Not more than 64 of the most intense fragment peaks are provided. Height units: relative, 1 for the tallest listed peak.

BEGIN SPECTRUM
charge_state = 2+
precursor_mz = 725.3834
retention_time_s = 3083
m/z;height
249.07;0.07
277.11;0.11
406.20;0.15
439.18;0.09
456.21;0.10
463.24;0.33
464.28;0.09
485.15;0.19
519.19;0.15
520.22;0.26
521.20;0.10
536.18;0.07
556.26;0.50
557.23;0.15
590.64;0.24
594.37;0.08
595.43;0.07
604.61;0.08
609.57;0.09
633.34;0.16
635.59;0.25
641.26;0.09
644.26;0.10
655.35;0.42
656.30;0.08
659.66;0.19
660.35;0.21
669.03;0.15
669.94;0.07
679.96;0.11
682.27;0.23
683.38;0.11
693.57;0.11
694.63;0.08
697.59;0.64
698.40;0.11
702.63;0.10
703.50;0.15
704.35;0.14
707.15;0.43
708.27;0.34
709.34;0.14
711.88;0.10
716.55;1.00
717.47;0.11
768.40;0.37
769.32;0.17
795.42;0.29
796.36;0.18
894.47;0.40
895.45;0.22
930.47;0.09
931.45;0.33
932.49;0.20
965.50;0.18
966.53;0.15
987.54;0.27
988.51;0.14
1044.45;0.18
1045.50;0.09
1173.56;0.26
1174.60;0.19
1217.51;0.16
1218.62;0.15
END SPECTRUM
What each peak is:
485.15	y_4
556.26	y_5 +A
655.35	y_6 +V
768.40	y_7 +I
931.45	y_8 +Y
1044.45	y_9 +L
1173.56	y_10 +E
277.11	b_2 +YL
406.20	b_3 +E
519.19	b_4 +L
682.27	b_5 +Y
795.42	b_6 +I
894.47	b_7 +V
965.50	b_8 +A
1217.51	b_10 +DH
249.07	a_2
716.55	precursor-H2O++
557.23	y_5 isotope
656.30	y_6 isotope
683.38	b_5 isotope
769.32	y_7 isotope
796.36	b_6 isotope
895.45	b_7 isotope
932.49	y_8 isotope
1045.50	y_9 isotope
1174.60	y_10 isotope
1218.62	b_10 isotope
Candidate peptides:
- YLELYIVADHTL [firm]
Formula: C69H104N14O20 | Monoisotopic mass: 1448.7551 Da | Mass error: -2.0 ppm | Measured neutral mass: 1448.752 Da

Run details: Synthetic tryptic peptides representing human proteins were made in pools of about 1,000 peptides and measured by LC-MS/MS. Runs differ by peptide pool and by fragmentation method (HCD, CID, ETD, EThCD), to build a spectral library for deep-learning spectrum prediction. Sample details: run type: standard; material: synthetic tryptic peptide pool. Spectra were acquired by CID fragmentation; the instrument was Orbitrap Fusion ETD. Fragments were measured at unit resolution, so match them within 0.5 m/z. Material: synthetic peptides.